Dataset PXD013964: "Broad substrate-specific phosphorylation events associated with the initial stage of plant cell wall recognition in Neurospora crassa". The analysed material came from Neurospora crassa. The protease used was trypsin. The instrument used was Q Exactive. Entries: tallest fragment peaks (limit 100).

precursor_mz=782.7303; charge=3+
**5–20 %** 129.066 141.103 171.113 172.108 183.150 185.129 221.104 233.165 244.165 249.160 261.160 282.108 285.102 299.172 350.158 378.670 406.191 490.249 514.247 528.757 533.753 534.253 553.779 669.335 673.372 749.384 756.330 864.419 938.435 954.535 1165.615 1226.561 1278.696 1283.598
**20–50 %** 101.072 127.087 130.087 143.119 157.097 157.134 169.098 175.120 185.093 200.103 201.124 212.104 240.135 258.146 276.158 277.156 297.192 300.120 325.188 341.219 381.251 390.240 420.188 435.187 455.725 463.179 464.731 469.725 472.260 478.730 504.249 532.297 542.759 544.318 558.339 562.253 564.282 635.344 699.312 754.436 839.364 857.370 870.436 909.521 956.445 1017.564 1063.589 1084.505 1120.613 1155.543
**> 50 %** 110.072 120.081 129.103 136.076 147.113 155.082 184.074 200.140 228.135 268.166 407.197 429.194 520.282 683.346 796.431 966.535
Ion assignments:
- AG-CO internal, 101.072
- imm. H, 110.072
- GP-CO internal, 127.087
- AG internal, 129.066
- y1-H2O, 129.103
- y1-NH3, 130.087
- imm. Y, 136.076
- VA-CO internal, 143.119
- y1, 147.113
- GP internal, 155.082
- a2, 157.097
- VA internal, 171.113
- b2, 185.093
- AGA internal, 200.103
- TV internal, 201.124
- GPG internal, 212.104
- VAG internal, 228.135
- LY-CO internal, 249.160
- y2-H2O, 258.146
- PGL internal, 268.166
- y2, 276.158
- LY internal, 277.156
- b3-H2O, 282.108
- VAGA internal, 299.172
- b3, 300.120
- GPGL internal, 325.188
- b6(2+), 350.158
- b7(2+), 378.670
- PGLL internal, 381.251
- LLY internal, 390.240
- y3, 407.197
- b8-H2O(2+), 420.188
- b8(2+), 429.194
- a4, 435.187
- b4, 463.179
- b9-H2O(2+), 469.725
- b9(2+), 478.730
- b10(2+), 514.247
- y4, 520.282
- y9(2+), 532.297
- b11-H2O(2+), 533.753
- a5, 534.253
- b11(2+), 542.759
- PGLLY internal, 544.318
- b5, 562.253
- y5, 683.346
- b6, 699.312
- b7, 756.330
- y6, 796.431
- b8-H2O, 839.364
- b8, 857.370
- y7, 909.521
- b9-H2O, 938.435
- b9, 956.445
- y8, 966.535
- y9, 1063.589
- b11, 1084.505
- y10, 1120.613
- b12, 1155.543
- b14, 1283.598
Call: PSDYVHGTVAGAAGPGLLYLMEK (99%)
PTMs: none | Monoisotopic mass: 2345.1726 Da | Share of listed intensity explained: 67% | Cleavages seen: 21 of 22 | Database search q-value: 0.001 | Protein match: NADH-ubiquinone oxidoreductase 20.9 kDa subunit (nuo20.9, Q02854) | Residues: 37-59 | Precursor neutral mass: 2345.169 Da